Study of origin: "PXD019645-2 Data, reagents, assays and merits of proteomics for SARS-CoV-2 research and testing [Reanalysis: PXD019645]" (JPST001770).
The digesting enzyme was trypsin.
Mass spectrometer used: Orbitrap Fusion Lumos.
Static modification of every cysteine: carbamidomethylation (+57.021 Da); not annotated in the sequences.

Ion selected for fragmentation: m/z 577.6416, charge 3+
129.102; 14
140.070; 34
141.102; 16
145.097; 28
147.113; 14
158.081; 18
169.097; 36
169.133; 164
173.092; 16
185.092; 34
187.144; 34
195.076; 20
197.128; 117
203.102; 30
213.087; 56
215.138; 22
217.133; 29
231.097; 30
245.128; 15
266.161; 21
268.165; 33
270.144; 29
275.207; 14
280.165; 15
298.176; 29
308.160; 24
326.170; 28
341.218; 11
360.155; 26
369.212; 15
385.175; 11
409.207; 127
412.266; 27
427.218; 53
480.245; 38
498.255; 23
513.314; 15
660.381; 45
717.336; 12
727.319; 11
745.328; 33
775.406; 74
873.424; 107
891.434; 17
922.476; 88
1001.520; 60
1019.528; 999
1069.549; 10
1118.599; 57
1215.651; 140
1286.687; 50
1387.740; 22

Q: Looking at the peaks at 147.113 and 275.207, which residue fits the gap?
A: The gap is 128.094, which matches lysine (K), residue mass 128.095.

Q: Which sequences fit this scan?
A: ETITAPVPFDFTHKK
Probability correct: 0.99
Other candidates: nothing close

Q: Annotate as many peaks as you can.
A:
| m/z | ion |
|---|---|
| 1019.528 | y8+ |
| 169.133 | int. PV-CO |
| 1215.651 | y10+ |
| 197.128 | int. PV |
| 922.476 | y7+ |
| 775.406 | y6+ |
| 1001.520 | y8-H2O+ |
| 1118.599 | y9+ |
| 213.087 | b2-H2O+ |
| 427.218 | b4-H2O+ |
| 1286.687 | y11+ |
| 660.381 | y5+ |
| 169.097 | int. AP |
| 187.144 | int. TI-CO |
| 745.328 | int. PFDFTH |
| 268.165 | int. APV |
| 203.102 | a2+ |
| 231.097 | b2+ |
| 270.144 | int. TAP |
| 217.133 | int. PF-CO |
| 145.097 | int. TA-CO |
| 326.170 | b3-H2O+ |
| 412.266 | y3+ |
| 360.155 | int. PFD |
| 498.255 | b5-H2O+ |
| 215.138 | int. TI |
| 1387.740 | y12+ |
| 266.161 | int. HK |
| 173.092 | int. TA |
| 141.102 | int. AP-CO |
| 369.212 | int. TAPV |
| 245.128 | int. PF |
| 513.314 | y4+ |
| 275.207 | y2+ |
| 129.102 | y1-H2O+ |
| 147.113 | y1+ |

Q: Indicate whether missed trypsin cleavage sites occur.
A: Number missed: 1, directly after K14.

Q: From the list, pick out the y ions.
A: y1, y2, y3, y4, y5, y6, y7, y8, y9, y10, y11 and y12.